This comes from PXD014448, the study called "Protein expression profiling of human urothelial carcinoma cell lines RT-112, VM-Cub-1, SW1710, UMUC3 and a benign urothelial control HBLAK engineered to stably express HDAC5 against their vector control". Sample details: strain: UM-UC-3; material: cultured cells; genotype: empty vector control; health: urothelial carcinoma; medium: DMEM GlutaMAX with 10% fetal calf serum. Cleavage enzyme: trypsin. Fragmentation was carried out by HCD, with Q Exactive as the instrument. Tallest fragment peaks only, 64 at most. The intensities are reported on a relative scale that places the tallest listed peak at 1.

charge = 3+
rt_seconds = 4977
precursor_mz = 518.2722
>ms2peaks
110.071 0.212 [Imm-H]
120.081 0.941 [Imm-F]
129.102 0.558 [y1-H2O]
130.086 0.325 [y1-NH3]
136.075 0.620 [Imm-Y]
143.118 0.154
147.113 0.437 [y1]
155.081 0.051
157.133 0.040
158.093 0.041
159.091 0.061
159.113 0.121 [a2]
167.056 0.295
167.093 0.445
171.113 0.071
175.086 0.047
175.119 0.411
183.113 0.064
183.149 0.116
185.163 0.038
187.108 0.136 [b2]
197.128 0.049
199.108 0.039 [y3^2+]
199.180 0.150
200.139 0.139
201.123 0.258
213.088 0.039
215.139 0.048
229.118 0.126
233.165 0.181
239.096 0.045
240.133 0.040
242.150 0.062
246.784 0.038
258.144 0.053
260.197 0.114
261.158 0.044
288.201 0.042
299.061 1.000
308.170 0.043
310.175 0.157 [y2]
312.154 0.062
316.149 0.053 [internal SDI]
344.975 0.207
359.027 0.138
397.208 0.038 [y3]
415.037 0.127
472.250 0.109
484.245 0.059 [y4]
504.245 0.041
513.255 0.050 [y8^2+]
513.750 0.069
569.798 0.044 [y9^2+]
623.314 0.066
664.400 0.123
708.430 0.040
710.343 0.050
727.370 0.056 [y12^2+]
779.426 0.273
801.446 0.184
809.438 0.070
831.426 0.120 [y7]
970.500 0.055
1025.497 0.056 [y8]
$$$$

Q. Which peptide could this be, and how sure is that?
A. VSDILH(cam)SIFSSYK
Estimated confidence: probable

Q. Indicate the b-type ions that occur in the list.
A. b2.

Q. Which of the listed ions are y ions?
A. y1, y2, y3, y4, y7, y8, y9 and y12.

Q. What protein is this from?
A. Importin-5 (IPO5, O00410), residues 842 to 854.